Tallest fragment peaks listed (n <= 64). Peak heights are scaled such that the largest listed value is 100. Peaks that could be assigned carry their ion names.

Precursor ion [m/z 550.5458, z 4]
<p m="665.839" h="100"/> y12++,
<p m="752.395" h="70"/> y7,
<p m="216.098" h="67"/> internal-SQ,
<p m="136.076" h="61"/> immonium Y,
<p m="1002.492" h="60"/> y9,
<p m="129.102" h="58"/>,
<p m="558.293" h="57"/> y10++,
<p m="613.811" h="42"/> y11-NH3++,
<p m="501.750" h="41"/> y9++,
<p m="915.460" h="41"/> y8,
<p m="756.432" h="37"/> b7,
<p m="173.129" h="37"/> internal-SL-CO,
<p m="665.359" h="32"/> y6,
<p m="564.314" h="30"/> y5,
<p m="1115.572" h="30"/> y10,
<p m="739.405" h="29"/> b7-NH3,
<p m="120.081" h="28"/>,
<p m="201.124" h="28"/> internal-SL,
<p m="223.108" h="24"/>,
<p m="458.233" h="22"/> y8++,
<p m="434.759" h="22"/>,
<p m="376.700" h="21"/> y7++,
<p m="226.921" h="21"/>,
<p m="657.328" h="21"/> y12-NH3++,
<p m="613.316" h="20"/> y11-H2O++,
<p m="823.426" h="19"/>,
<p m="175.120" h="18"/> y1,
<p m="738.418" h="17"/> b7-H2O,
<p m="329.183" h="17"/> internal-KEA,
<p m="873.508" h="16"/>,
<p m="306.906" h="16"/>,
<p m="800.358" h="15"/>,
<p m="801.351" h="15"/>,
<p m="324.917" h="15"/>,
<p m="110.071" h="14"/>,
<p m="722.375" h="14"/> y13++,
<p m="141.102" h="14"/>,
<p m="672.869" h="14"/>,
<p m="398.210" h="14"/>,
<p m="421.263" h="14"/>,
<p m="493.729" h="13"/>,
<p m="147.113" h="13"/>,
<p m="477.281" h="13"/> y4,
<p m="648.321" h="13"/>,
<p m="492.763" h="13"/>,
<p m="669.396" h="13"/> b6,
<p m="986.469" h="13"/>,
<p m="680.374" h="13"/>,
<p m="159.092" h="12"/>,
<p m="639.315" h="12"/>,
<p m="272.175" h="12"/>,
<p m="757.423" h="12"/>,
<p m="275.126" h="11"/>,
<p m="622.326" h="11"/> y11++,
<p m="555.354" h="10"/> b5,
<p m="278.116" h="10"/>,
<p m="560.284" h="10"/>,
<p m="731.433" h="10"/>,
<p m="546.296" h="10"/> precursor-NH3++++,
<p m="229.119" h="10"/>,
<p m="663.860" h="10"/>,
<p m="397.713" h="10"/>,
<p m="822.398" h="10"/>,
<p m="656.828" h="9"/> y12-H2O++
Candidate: LKEALNSLSQLSYSTSSSKR
Chance of being right: 0.99
Modifications: none; Mass error: -0.1 ppm; Intensity explained: 65%; Protein match: Ankycorbin (RAI14, Q9P0K7); Protein positions: 894-913; Species: Homo sapiens; Observed mass: 2198.154 Da; Residues whose order the peaks leave open: L1-L5, S17-K19

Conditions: The specimen is from Homo sapiens. Experimental condition: material: immortalized podocytes, streptavidin pulldown; treatment: BioID bait Cdc42; genotype: wild type. The digestion used trypsin. The spectra were recorded on Orbitrap Fusion.